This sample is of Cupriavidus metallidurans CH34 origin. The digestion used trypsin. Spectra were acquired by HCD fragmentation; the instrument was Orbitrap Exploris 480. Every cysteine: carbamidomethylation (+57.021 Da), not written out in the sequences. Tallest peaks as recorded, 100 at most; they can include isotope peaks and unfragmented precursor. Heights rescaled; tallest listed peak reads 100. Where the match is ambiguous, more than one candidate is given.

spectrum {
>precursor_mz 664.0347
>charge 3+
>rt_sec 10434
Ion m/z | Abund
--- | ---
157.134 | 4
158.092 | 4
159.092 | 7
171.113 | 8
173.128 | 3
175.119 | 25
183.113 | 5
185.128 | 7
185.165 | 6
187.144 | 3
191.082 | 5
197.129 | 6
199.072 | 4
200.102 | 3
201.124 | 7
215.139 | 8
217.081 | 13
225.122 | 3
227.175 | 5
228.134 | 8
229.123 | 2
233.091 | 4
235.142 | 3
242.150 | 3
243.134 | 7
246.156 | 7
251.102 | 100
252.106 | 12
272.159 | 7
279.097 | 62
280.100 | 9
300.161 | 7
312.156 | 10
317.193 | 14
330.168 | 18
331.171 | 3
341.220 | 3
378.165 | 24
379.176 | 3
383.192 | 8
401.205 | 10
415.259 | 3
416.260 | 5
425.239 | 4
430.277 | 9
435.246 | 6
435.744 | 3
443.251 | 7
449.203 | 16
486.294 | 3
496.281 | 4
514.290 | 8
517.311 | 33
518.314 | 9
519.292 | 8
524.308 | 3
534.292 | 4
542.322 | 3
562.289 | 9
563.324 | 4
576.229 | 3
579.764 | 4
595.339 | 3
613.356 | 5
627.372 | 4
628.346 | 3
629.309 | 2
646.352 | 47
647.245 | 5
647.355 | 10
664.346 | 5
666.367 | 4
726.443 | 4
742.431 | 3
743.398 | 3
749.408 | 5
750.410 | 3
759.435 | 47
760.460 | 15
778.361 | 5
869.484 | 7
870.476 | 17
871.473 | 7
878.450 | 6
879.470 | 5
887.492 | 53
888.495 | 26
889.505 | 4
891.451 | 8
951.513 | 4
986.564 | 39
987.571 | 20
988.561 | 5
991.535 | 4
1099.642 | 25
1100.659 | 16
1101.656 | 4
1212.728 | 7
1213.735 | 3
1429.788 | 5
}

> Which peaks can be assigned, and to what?
175.119 is y1+, 246.156 is y2+, 317.193 is y3+, 430.277 is y4+, 517.311 is y5+, 646.352 is y6+, 759.435 is y7+, 887.492 is y8+, 986.564 is y9+, 1099.642 is y10+, 1212.728 is y11+, 279.097 is b2+, 378.165 is b3+, 449.203 is b4+, 562.289 is b5+, 778.361 is b7+, 891.451 is b8+, 158.092 is y1-NH3+, 628.346 is y6-H2O+, 869.484 is y8-H2O+, 435.246 is y8-H2O++, 251.102 is a2+, 534.292 is a5+, 157.134 is int. AL-CO, 171.113 is int. VA, 173.128 is int. LS-CO, 183.113 is int. LS-H2O, 185.128 is int. AL, 199.072 is int. SE-H2O, 201.124 is int. LS, 215.139 is int. EI-CO, 217.081 is int. SE, 225.122 is int. EI-H2O, 227.175 is int. IL, 228.134 is int. VQ, 242.150 is int. QL, 243.134 is int. EI, 272.159 is int. ALS, 312.156 is int. LSE-H2O, 330.168 is int. LSE, 341.220 is int. LVQ, 401.205 is int. ALSE, 443.251 is int. LSEI, 252.106 is a2+ isotope, 280.100 is b2+ isotope, 331.171 is int. LSE isotope, 435.744 is y8-H2O++ isotope, 518.314 is y5+ isotope, 647.355 is y6+ isotope, 888.495 is y8+ isotope, 889.505 is y8+ 2nd isotope, 987.571 is y9+ isotope, 1213.735 is y11+ isotope

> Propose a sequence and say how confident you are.
DYVALSEILVQLESLAAR, almost certain

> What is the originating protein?
Transcriptional regulator (GntR-family) (Rmet_6647, D3DY77), residues 77 to 94.

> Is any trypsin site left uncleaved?
It has none.